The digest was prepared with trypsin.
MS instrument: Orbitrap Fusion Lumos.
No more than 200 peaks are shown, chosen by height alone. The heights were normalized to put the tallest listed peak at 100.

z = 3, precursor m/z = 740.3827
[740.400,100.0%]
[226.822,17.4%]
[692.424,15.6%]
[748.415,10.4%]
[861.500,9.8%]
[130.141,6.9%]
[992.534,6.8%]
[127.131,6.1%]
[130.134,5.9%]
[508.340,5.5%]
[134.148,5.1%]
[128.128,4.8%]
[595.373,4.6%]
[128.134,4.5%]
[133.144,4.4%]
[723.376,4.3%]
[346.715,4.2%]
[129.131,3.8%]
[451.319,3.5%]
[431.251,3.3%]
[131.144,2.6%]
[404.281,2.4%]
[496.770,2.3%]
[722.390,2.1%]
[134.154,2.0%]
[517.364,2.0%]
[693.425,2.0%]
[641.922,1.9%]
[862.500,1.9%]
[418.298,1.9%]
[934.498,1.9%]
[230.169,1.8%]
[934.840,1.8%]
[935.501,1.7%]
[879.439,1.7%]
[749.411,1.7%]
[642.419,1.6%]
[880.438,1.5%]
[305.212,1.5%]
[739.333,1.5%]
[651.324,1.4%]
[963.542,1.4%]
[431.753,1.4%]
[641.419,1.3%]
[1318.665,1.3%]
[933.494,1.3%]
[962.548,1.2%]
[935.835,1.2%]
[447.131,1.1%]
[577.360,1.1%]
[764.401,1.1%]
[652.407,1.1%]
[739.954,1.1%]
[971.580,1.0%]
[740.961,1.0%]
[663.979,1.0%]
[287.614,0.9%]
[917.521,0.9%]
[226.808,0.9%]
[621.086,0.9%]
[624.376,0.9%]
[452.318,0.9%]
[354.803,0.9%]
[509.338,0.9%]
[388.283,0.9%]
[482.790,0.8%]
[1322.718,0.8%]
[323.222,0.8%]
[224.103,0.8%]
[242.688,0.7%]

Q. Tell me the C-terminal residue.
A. K = lysine.

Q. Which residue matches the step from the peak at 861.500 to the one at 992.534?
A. A difference of 131.034 is observed; it matches methionine (M), residue mass 131.040.

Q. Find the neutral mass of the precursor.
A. The value is 2218.126 Da, the product of (m/z − 1.00728) and 3.

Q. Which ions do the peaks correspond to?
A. y4 (692.424), b5 (748.415), b6 (861.500), reporter ion (130.141), b7 (992.534), reporter ion (127.131), reporter ion (130.134), y2 (508.340), reporter ion (134.148), reporter ion (128.128), y3 (595.373), reporter ion (128.134), reporter ion (133.144), y4²⁺ (346.715), reporter ion (129.131), y1 (451.319), reporter ion (131.144), reporter ion (134.154), y4 iso1 (693.425), b6 iso1 (862.500), b1 (418.298), tag ion (305.212), y3-H2O (577.360), y1 iso1 (452.318)

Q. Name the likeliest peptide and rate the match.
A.
1) [+304.2071]-IAGSDIMMSDAMPSGK[+304.2071] 0.99